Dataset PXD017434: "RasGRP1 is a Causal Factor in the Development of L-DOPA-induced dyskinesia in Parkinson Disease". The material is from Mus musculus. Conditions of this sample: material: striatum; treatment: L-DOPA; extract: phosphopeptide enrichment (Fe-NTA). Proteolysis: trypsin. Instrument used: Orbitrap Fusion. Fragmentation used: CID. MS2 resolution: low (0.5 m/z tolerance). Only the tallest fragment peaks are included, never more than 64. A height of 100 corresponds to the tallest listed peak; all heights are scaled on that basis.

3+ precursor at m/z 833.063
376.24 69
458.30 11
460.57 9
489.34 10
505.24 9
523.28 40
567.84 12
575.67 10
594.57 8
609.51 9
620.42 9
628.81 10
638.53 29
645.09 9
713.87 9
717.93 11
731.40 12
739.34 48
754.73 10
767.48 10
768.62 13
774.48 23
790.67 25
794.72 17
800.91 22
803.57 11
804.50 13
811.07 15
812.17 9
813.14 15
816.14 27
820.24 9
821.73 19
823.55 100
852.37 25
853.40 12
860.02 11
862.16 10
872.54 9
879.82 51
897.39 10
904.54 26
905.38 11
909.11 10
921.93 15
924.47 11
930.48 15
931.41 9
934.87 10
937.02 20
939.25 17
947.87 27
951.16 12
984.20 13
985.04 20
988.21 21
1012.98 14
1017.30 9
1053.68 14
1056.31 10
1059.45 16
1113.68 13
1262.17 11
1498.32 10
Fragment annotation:
- y1, 376.24
- b2, 458.30
- y2-H2O, 505.24
- y2, 523.28
- b5, 731.40
- y4, 739.34
- b12-H3PO4 2+, 774.48
- b12 2+, 823.55
- y5, 852.37
- y5 13C, 853.40
- b13 2+, 879.82
- b14 2+, 930.48
- b15 2+, 988.21
- y7, 1113.68
Ranked matches:
1. [TMT6plex]-EVSADVS[Phospho]EEENFLTDFK[TMT6plex] (confidence 0.65)
2. [TMT6plex]-EVS[Phospho]ADVSEEENFLTDFK[TMT6plex] (confidence 0.35)
Localization is not certain.
Measured neutral mass: 2496.167 Da